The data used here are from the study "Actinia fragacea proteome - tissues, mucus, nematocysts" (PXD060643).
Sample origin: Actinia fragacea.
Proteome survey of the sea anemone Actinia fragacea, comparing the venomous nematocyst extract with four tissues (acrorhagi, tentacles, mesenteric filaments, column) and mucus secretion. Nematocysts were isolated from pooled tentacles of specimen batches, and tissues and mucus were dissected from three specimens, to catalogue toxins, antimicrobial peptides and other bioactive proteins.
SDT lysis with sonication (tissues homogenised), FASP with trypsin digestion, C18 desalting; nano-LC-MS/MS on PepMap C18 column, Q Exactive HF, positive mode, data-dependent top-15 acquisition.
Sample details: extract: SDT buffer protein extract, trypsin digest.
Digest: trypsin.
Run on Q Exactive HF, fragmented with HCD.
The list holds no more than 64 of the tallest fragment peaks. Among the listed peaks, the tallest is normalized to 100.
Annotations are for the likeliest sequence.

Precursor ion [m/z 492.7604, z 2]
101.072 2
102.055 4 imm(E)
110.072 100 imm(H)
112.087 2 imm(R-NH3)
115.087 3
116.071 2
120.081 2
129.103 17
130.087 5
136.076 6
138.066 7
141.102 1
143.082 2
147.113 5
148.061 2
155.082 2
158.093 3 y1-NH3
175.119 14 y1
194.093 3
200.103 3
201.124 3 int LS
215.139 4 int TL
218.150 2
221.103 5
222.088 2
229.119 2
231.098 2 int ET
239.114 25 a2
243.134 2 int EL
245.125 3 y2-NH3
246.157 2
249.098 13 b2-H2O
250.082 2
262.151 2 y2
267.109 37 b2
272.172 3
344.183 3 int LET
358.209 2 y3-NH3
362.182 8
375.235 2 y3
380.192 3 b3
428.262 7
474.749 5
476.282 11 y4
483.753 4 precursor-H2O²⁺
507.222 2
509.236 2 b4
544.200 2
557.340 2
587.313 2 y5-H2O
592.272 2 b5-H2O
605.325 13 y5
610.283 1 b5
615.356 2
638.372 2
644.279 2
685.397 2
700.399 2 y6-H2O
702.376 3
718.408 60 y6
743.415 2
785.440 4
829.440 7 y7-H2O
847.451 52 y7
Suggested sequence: HELETLSR (near certain, 99%)
Mass error: +2.7 ppm; Intensity explained: 76%; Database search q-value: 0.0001; Source protein: Myosin-10-like (LOC116307794, A0A6P8J216); Neutral mass: 983.506 Da; Termini: one end was not made by the enzyme; Order taken from the database: none